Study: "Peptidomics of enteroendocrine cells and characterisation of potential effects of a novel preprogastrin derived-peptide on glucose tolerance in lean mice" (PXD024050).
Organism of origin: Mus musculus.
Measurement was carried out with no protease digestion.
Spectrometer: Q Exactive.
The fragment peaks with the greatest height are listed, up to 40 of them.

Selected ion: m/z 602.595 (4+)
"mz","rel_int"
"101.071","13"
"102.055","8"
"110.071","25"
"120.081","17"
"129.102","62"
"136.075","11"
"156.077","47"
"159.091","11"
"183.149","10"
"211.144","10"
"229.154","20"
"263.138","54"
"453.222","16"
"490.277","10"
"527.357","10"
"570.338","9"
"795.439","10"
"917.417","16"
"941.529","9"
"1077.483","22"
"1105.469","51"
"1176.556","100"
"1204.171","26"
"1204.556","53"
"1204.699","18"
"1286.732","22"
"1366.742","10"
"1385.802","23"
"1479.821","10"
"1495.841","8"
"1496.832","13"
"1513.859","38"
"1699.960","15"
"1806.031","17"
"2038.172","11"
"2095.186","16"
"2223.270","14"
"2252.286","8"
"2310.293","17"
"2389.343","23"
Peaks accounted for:
- 156.077: y1 +H
- 570.338: y11²⁺
- 1286.732: y12 +F
- 1385.802: y13 +V
- 1513.859: y14 +Q
- 1699.960: y16 +SV
- 2038.172: y19 +PLQ
- 2095.186: y20 +G
- 2223.270: y21 +K
- 2310.293: y22 +S
- 795.439: b8
- 2252.286: b22
- 1495.841: y14-H2O
- 1496.832: y14-NH3
- 101.071: Imm-Q
- 110.071: Imm-H
- 120.081: Imm-F
Best match: PSKGPLQSVQVFGRKKTATAVAH
P(correct): 0.99
Could also be: none close
Monoisotopic mass: 2406.3496 Da
Explained intensity: 35%
Bonds covered: 11 of 22
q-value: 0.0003
Organism: Mus musculus
Observed mass: 2406.351 Da
Stretches of unproven order: P5-Q7, G13-A22